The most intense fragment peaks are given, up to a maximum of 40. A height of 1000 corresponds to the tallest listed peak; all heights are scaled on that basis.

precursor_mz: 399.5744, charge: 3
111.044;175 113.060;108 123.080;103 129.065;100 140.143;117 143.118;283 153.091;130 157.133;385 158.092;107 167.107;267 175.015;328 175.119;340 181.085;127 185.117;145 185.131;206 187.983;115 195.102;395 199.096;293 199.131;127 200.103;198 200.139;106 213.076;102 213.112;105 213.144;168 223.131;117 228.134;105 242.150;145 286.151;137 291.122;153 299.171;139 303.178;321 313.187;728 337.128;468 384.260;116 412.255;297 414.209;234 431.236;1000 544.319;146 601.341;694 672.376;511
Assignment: LAQVLAGLQQR - confident, 99%
PTMs: none
Chemical formula: C52H93N17O15
Backbone bonds with an ion: 9 of 10
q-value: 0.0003
Neutral mass: 1195.701 Da
Residues the ladder does not order: L1-A2
Annotated peaks: 129.065 (internal-AG), 157.133 (a2), 158.092 (y1-17), 175.119 (y1), 185.131 (b2), 200.103 (internal-AQ), 200.139 (internal-QV-28), 228.134 (internal-QV), 242.150 (internal-LQ), 286.151 (y2-17), 299.171 (internal-AQV), 303.178 (y2), 313.187 (b3), 384.260 (a4), 412.255 (b4), 414.209 (y3-17), 431.236 (y3), 544.319 (y4), 601.341 (y5), 672.376 (y6)

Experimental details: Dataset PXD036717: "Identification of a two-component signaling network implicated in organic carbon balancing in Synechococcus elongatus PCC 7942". Biological source: Synechococcus elongatus PCC 7942 = FACHB-805. Experimental condition: strain: PCC 7942; material: cells; genotype: sucrose export strain (CscB-SPS); extract: streptavidin-enriched biotinylated proteins; comparison: RpaA-APEX2 bait versus parent strain without fusion. The digestion used trypsin. The mass spectrometer used for acquisition was Q Exactive. Processing: isotope clusters collapsed and converted to charge 1; other peaks left as measured.